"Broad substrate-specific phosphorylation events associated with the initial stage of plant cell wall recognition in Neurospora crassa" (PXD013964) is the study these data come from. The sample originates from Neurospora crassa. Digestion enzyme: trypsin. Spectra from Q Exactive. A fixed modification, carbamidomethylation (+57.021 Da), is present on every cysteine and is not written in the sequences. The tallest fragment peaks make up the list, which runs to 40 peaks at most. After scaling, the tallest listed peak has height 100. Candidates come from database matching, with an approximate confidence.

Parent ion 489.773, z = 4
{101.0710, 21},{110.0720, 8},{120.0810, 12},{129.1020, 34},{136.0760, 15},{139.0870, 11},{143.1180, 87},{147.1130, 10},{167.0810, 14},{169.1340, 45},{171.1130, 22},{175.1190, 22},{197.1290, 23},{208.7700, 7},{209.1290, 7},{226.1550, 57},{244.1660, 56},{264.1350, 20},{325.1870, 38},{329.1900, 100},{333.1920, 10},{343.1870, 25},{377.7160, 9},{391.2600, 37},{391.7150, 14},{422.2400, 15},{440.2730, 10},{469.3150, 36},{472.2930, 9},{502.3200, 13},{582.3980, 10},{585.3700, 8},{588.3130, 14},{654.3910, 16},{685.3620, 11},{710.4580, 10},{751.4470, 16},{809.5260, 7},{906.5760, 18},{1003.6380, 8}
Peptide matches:
1) AVPVQPPS(+79.97)PPPVQLPKPK (99%)
Modified residues: phosphorylation on S8
Bond coverage: 9 of 17
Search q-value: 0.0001
Neutral mass: 1955.063 Da
Annotated peaks:
- 101.07: imm(Q)
- 129.10: y1-18
- 143.12: a2
- 147.11: y1
- 171.11: b2
- 226.16: y2-18
- 244.17: y2
- 325.19: PVQ internal
- 422.24: PVQP internal
- 469.32: y4
- 502.32: y9^2
- 582.40: y5
- 710.46: y6
- 809.53: y7
- 906.58: y8
- 1003.64: y9